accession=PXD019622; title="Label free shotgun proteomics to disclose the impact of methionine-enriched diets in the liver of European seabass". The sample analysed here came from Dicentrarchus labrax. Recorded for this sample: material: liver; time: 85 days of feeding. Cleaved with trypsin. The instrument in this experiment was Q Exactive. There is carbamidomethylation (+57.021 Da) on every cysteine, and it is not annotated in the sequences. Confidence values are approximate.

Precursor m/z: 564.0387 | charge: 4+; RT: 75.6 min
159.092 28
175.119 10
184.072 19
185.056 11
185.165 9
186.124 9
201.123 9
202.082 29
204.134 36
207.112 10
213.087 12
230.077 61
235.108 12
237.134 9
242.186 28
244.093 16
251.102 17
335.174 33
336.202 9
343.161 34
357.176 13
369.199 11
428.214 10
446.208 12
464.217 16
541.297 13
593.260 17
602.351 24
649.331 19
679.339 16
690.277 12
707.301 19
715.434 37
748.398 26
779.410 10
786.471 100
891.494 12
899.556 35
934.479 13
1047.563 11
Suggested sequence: LKPDTVVHVWIGGGSNEEMGK (confidence 90%)
Modifications: none | Error: -0.1 ppm | Backbone bonds with an ion: 6 of 20 | Protein's organism: Dicentrarchus labrax | Order not fixed by the main ion series: L1-K2, P3-S15, G20-K21
What each peak is: 159.092 immonium W; 184.072 internal GGS-H2O; 186.124 y2-H2O; 202.082 internal GGS; 204.134 y2; 242.186 b2; 335.174 y3; 336.202 internal VVH; 446.208 y4-H2O; 464.217 y4; 593.260 y5; 649.331 internal PDTVVH; 690.277 y6-NH3; 707.301 y6